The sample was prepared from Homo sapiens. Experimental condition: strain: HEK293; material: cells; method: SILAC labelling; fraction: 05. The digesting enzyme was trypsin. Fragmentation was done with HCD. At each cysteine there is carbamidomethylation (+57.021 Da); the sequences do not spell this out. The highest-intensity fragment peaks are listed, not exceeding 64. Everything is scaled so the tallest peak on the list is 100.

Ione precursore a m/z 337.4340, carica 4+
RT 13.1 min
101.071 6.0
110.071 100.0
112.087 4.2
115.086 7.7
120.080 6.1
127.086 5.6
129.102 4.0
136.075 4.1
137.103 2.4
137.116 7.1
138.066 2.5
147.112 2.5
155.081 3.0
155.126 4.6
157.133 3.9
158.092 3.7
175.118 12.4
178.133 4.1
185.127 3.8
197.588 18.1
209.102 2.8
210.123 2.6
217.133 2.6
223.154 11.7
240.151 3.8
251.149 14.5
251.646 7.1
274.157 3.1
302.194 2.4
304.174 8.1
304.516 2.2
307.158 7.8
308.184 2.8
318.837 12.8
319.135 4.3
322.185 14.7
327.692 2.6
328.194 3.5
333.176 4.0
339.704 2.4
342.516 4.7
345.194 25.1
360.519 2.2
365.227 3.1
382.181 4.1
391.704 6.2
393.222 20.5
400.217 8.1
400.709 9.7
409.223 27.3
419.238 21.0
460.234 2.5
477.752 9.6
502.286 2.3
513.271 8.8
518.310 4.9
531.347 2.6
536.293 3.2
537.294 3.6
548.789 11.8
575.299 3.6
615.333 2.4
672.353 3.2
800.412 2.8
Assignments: {"175.118": "y_1", "419.238": "y_3", "210.123": "y_3++", "345.194": "y_6++", "409.223": "y_7++", "477.752": "y_8++", "318.837": "y_8+++", "548.789": "y_10++", "251.149": "b_2", "322.185": "b_3", "393.222": "b_4", "513.271": "b_10++", "342.516": "b_10+++", "158.092": "y_1-NH3", "615.333": "y_5-NH3", "672.353": "y_6-NH3", "800.412": "y_7-NH3", "400.709": "y_7-NH3++", "304.174": "b_3-H2O", "223.154": "a_2", "365.227": "a_4", "333.176": "p-NH3++++", "157.133": "int(LA-CO)", "185.127": "int(LA)", "209.102": "int(AH)", "101.071": "imm. Q", "110.071": "imm. H", "112.087": "imm. R-NH3", "120.080": "imm. F"}
ID: HLAAHQGGRPFR, secure, 99%
Monoisotopic mass: 1345.7116 Da | Precursor mass error: -3.5 ppm | Share of listed intensity explained: 70% | Protein: Zinc finger protein 865 (ZNF865, P0CJ78) | Protein positions: 1007-1018